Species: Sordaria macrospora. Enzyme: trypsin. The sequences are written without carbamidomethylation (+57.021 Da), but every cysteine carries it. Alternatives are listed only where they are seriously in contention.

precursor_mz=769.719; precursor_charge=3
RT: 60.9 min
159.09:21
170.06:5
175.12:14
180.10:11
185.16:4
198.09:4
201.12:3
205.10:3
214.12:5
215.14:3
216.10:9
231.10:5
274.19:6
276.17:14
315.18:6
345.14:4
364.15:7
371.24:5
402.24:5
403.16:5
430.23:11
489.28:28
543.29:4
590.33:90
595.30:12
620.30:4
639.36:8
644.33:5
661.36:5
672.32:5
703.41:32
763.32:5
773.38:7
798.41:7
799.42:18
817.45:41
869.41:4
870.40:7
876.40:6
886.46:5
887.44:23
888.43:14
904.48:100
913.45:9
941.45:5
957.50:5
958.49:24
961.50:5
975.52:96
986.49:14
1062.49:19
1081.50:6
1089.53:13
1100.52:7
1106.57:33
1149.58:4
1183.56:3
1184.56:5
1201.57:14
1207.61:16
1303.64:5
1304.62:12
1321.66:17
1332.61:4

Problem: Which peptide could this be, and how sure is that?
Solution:
1) WKDLTENVNTMASNLTSQVR: 99%

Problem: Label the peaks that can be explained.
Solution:
| m/z | ion |
|---|---|
| 159.09 | imm(W) |
| 175.12 | y1 |
| 198.09 | internal NT-18 |
| 214.12 | internal NV |
| 215.14 | internal LT |
| 216.10 | internal NT |
| 231.10 | internal TE |
| 274.19 | y2 |
| 345.14 | internal TEN |
| 402.24 | y3 |
| 489.28 | y4 |
| 543.29 | b4 |
| 590.33 | y5 |
| 595.30 | y11-18(2+) |
| 644.33 | b5 |
| 703.41 | y6 |
| 773.38 | b6 |
| 817.45 | y7 |
| 869.41 | b7-18 |
| 870.40 | b7-17 |
| 886.46 | y8-18 |
| 887.44 | b7 |
| 904.48 | y8 |
| 957.50 | y9-18 |
| 958.49 | y9-17 |
| 975.52 | y9 |
| 986.49 | b8 |
| 1089.53 | y10-17 |
| 1100.52 | b9 |
| 1106.57 | y10 |
| 1183.56 | b10-18 |
| 1184.56 | b10-17 |
| 1201.57 | b10 |
| 1207.61 | y11 |
| 1303.64 | y12-18 |
| 1304.62 | y12-17 |
| 1321.66 | y12 |
| 1332.61 | b11 |

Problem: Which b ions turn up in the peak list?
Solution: b4, b5, b6, b7, b8, b9, b10 and b11.

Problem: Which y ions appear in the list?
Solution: y1, y2, y3, y4, y5, y6, y7, y8, y9, y10, y11 and y12.

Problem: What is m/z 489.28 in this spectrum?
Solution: m/z 489.28: y4, the last 4 residues (SQVR), charge 1+.